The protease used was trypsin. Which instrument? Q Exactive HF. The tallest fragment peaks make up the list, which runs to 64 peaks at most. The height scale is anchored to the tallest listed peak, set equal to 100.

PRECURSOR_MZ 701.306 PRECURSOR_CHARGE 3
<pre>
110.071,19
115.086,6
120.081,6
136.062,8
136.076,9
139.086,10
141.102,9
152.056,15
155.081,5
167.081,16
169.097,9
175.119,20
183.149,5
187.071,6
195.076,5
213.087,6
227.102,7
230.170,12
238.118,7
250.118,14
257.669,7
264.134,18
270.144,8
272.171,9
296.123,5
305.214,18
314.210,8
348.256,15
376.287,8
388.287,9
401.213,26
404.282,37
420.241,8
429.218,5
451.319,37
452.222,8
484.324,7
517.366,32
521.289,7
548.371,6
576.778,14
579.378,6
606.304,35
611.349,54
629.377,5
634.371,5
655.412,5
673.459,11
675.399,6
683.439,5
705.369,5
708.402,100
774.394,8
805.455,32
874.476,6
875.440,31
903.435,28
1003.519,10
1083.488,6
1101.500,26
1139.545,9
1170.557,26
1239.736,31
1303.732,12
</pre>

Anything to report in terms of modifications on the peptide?
Yes, namely a TMTpro tag on the N-terminus, phosphorylation on S5 and phosphorylation on S8.

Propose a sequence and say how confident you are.
[+304.2071]-DADVS[+79.9663]EES[+79.9663]PPPLPER
Probability: 0.99
Could also be: none found

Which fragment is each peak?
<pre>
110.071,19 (unknown)
115.086,6 (unknown)
120.081,6 (unknown)
136.062,8 (unknown)
136.076,9 (unknown)
139.086,10 (unknown)
141.102,9 (unknown)
152.056,15 (unknown)
155.081,5 (unknown)
167.081,16 (unknown)
169.097,9 (unknown)
175.119,20 (y1+)
183.149,5 (unknown)
187.071,6 (unknown)
195.076,5 (unknown)
213.087,6 (unknown)
227.102,7 (unknown)
230.170,12 (unknown)
238.118,7 (unknown)
250.118,14 (unknown)
257.669,7 (unknown)
264.134,18 (unknown)
270.144,8 (unknown)
272.171,9 (unknown)
296.123,5 (unknown)
305.214,18 (tag ion)
314.210,8 (unknown)
348.256,15 (unknown)
376.287,8 (unknown)
388.287,9 (unknown)
401.213,26 (y3+)
404.282,37 (unknown)
420.241,8 (b1+)
429.218,5 (unknown)
451.319,37 (unknown)
452.222,8 (unknown)
484.324,7 (unknown)
517.366,32 (unknown)
521.289,7 (unknown)
548.371,6 (unknown)
576.778,14 (unknown)
579.378,6 (unknown)
606.304,35 (b3+)
611.349,54 (y5+)
629.377,5 (unknown)
634.371,5 (unknown)
655.412,5 (unknown)
673.459,11 (unknown)
675.399,6 (unknown)
683.439,5 (unknown)
705.369,5 (b4+)
708.402,100 (y6+)
774.394,8 (b5-H3PO4+)
805.455,32 (y7+)
874.476,6 (y8-H3PO4+)
875.440,31 (unknown)
903.435,28 (b6-H3PO4+)
1003.519,10 (y9-H3PO4+)
1083.488,6 (y9-H2O+)
1101.500,26 (y9+)
1139.545,9 (unknown)
1170.557,26 (unknown)
1239.736,31 (unknown)
1303.732,12 (unknown)
</pre>

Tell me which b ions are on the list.
b1, b3 and b4.